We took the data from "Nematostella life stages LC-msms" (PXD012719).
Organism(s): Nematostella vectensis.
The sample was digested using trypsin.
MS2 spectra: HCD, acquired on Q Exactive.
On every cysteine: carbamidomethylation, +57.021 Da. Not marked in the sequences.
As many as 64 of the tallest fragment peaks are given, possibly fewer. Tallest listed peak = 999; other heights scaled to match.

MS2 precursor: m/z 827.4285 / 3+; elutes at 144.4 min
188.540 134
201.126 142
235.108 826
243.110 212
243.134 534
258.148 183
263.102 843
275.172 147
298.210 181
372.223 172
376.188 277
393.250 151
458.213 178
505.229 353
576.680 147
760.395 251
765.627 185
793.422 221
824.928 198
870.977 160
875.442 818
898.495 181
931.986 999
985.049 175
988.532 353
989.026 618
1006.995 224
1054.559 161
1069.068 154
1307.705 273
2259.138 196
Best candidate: DFLEILTEAQQNLREEYIQK [90%]
Intensity explained: 69% | Bonds covered: 8 of 19 | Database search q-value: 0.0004 | Protein: Nuclear pore complex protein Nup88 (NEMVEDRAFT_v1g110975, A7SAH3) | Position in protein: 549-568 | Order not shown by the fragments: D1-F2, A9-I18, Q19-K20
Assignments:
a2	235.11
int QN	243.11
int LE	243.13
y2-17	258.15
b2	263.10
y2	275.17
b3	376.19
b4	505.23
y12(2+)	760.40
y13(2+)	824.93
y14(2+)	875.44
y15(2+)	931.99
y16(2+)	988.53
y16(2+) iso1	989.03